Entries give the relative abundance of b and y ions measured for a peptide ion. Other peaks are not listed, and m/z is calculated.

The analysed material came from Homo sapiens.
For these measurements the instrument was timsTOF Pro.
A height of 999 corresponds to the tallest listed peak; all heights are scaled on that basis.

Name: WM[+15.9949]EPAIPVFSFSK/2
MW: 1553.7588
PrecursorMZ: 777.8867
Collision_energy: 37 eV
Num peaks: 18
334.1220 456 b2
381.2133 236 y3
463.1646 581 b3
468.2453 258 y4
560.2173 147 b4
615.3137 198 y5
631.2545 281 b5
714.3821 129 y6
744.3385 301 b6
811.4349 999 y7
924.5189 170 y8
940.4597 44 b8
995.5560 147 y9
1087.5281 81 b9
1092.6088 458 y10
1174.5602 87 b10
1221.6514 184 y11
1368.6868 24 y12

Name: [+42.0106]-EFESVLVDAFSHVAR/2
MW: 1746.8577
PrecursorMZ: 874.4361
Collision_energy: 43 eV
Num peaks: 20
246.1561 533 y2
319.1288 856 b2
345.2245 590 y3
448.1714 790 b3
482.2834 875 y4
535.2035 961 b4
569.3154 495 y5
634.2719 361 b5
716.3839 657 y6
747.3560 504 b6
787.4210 818 y7
846.4244 476 b7
902.4479 999 y8
961.4513 95 b8
1001.5163 695 y9
1114.6003 590 y10
1179.5569 95 b10
1213.6688 105 y11
1300.7008 266 y12
1429.7434 114 y13

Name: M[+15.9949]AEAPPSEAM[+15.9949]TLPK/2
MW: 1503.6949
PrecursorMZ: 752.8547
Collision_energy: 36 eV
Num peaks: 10
219.0798 999 b2
348.1224 845 b3
419.1595 418 b4
516.2123 102 b5
805.4124 179 y7
829.3397 179 b8
892.4445 94 y8
900.3768 222 b9
1086.5499 760 y10
1261.5439 94 b12

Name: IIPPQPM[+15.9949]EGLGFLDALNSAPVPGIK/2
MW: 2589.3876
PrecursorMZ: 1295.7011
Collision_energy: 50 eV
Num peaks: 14
227.1754 846 b2
414.2711 999 y4
549.3395 776 b5
610.3923 658 y6
646.3923 893 b6
681.4294 811 y7
768.4614 411 y8
882.5043 540 y9
922.4703 458 b8
1066.6255 235 y11
1092.5758 141 b10
1294.7366 317 y13
1296.6656 799 b12
1441.8049 611 y14

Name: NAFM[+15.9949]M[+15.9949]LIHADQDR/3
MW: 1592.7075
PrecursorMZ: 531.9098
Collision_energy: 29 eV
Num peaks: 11
371.1674 683 y6++
418.2045 496 y3
427.7094 259 y7++
484.2514 180 y8++
533.2314 525 y4
604.2686 999 y5
631.2868 431 y10++
704.8210 402 y11++
741.3275 589 y6
854.4115 417 y7
967.4955 79 y8

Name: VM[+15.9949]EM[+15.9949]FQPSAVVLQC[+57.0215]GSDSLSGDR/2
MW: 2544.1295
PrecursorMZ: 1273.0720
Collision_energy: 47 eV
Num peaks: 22
347.1674 179 y3
434.1994 339 y4
523.1891 68 b4
547.2834 290 y5
634.3155 438 y6
670.2575 247 b5
749.3424 240 y7
798.3161 999 b6
836.3745 432 y8
893.3959 173 y9
895.3688 62 b7
982.4009 197 b8
1053.4265 130 y10
1053.4380 401 b9
1152.5063 234 b10
1181.4851 216 y11
1251.5748 296 b11
1294.5692 271 y12
1364.6588 240 b12
1393.6376 62 y13
1492.7061 197 y14
1563.7432 68 y15

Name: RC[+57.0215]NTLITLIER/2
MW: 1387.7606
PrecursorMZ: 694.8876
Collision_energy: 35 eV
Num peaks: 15
431.1820 712 b3
530.3297 493 y4
532.2296 972 b4
631.3774 287 y5
645.3137 931 b5
744.4614 999 y6
758.3978 671 b6
857.5455 547 y7
859.4454 903 b7
958.5931 547 y8
972.5295 602 b8
1072.6361 534 y9
1085.6135 630 b9
1214.6561 807 b10
1232.6667 479 y10

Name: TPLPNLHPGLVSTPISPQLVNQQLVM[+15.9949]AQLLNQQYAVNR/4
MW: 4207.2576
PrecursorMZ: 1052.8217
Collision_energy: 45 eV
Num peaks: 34
289.1619 799 y2
312.1918 761 b3
388.2303 105 y3
409.2445 476 b4
459.2674 999 y4
520.7980 723 b10++
523.2875 590 b5
613.8482 228 b12++
622.3307 438 y5
636.3715 390 b6
664.3721 599 b13++
709.3810 647 y12++
750.3893 580 y6
769.4405 761 b15++
773.4305 105 b7
782.8987 380 y13++
812.9565 561 b16++
870.4832 685 b8
878.4479 599 y7
925.5121 609 b18++
982.0542 247 b19++
992.4908 685 y8
1031.5884 447 b20++
1040.5887 95 b10
1105.5748 580 y9
1152.6392 742 b22++
1218.6589 276 y10
1226.6892 638 b12
1244.1605 619 y21++
1273.2104 704 b24++
1322.7446 619 b25++
1346.7175 552 y11
1392.7449 361 y24++
1417.7546 323 y12

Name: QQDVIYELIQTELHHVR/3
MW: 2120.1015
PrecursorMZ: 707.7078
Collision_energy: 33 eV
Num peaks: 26
257.1244 233 b2
274.1874 263 y2
372.1514 111 b3
411.2463 347 y3
446.2434 242 y7++
471.2198 117 b4
510.2727 245 y8++
548.3052 308 y4
566.8147 245 y9++
584.3038 141 b5
623.3568 281 y10++
661.3893 272 y5
687.8781 308 y11++
747.3672 144 b6
769.4097 694 y12++
790.4318 176 y6
825.9517 227 y13++
875.4860 159 y14++
876.4098 30 b7
891.4796 999 y7
932.9995 129 y15++
989.4938 117 b8
1019.5381 93 y8
1132.6222 159 y9
1245.7062 138 y10
1374.7488 123 y11